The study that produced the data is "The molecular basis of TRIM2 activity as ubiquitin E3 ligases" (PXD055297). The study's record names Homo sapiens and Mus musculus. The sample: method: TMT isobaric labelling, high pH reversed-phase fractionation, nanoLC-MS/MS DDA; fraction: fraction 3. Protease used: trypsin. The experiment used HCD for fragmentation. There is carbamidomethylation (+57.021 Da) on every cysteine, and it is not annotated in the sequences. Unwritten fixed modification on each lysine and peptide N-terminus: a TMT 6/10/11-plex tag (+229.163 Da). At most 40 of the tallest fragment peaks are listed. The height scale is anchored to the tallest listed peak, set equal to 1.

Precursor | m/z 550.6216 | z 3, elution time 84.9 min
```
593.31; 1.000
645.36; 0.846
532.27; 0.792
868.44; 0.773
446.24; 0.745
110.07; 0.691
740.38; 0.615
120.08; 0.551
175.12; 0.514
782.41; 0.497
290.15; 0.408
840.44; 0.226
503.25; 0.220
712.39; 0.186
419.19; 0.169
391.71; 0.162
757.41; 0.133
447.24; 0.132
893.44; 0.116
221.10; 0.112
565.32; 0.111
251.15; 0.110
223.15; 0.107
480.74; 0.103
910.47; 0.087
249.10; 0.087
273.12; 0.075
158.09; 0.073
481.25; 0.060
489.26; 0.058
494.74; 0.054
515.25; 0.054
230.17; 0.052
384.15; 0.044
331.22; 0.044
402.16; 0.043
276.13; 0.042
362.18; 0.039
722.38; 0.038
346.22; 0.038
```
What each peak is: {"y1 +R": 175.12, "y2 +D": 290.15, "y3 +E": 419.19, "y4 +L": 532.27, "y5 +L": 645.36, "y6 +H": 782.41, "y6^2+": 391.71, "y7 +Q": 910.47, "b1 +T": 331.22, "b2 +D": 446.24, "b3 +F": 593.31, "b4 +F": 740.38, "b5 +Q": 868.44, "b6^2+ +H": 503.25, "y1-NH3": 158.09, "y2-NH3": 273.12, "y3-NH3": 402.16, "y4-NH3": 515.25, "y7-NH3": 893.44, "b6-NH3^2+": 494.74, "a3": 565.32, "a4": 712.39, "a5": 840.44, "internal HL-CO": 223.15, "internal HL": 251.15, "internal FQ": 276.13, "Imm-H": 110.07, "Imm-F": 120.08, "intact tag": 230.17}
Likeliest peptide: TDFFQHLLEDR
Match probability: 99%
Alternative assignments: -
Mods: only the fixed ones | Molecular formula: C72[13C]4H113N18[15N]O22 | Theoretical neutral mass: 1648.8412 Da | Bond coverage: 10 of 10 | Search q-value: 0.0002 | Protein match: SEC24 homolog B, COPII coat complex component (Sec24b, Q80ZX0) | Protein positions: 1221-1231 | Organism: Mus musculus | Residues the ladder does not order: none